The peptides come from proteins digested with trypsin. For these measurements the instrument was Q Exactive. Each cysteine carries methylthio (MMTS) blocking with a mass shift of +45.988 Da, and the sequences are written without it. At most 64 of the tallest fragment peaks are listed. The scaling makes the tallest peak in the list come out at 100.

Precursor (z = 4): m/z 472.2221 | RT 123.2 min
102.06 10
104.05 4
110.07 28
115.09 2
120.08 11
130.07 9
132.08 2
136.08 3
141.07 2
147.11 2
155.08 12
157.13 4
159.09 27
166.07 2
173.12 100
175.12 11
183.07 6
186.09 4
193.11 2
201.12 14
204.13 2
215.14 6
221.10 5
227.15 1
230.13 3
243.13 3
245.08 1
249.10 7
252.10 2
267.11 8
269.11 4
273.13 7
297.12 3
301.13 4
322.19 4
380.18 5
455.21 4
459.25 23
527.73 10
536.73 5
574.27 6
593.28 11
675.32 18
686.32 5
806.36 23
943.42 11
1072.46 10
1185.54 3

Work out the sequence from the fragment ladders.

The 4+ precursor ion, m/z 472.2221, has neutral mass 1884.859 Da.

y series from the C-terminal end, starting value H2O + H+ (19.018):
y1 175.12: +156.10 = R
y2 322.19: +147.07 = F
y3 459.25: +137.06 = H
y4 574.27: +115.02 = D
y5 675.32: +101.05 = T
y6 806.36: +131.04 = M
y7 943.42: +137.06 = H
y8 1072.46: +129.04 = E
y9 1185.54: +113.08 = L/I
What remains between the final y ion and the whole peptide (MH+)? 700.33 = residues not identified by this step

Result: [700.33 Da]LEHMTDHFR, incomplete where a mass is shown. Leu and Ile weigh the same, so both are written L.

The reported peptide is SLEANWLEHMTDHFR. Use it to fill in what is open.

- SLEANW: calculated 700.318, observed 700.33
Its calculated mass is 1884.858 Da, and the precursor gives 1884.859.

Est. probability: 0.99
Annotated peaks: y1 (175.12) | y2 (322.19) | y3 (459.25) | y3++ (230.13) | y4 (574.27) | y5 (675.32) | y6 (806.36) | y7 (943.42) | y8 (1072.46) | y8++ (536.73) | y9 (1185.54) | y9++ (593.28) | y10++ (686.32) | y8-H2O++ (527.73) | AN internal (186.09) | LE-CO internal (215.14) | LE internal (243.13) | EH-H2O internal (249.10) | EH internal (267.11) | HM internal (269.11) | NW-CO internal (273.13) | NW internal (301.13) | immonium E (102.06) | immonium M (104.05) | immonium H (110.07) | immonium F (120.08) | immonium W (159.09)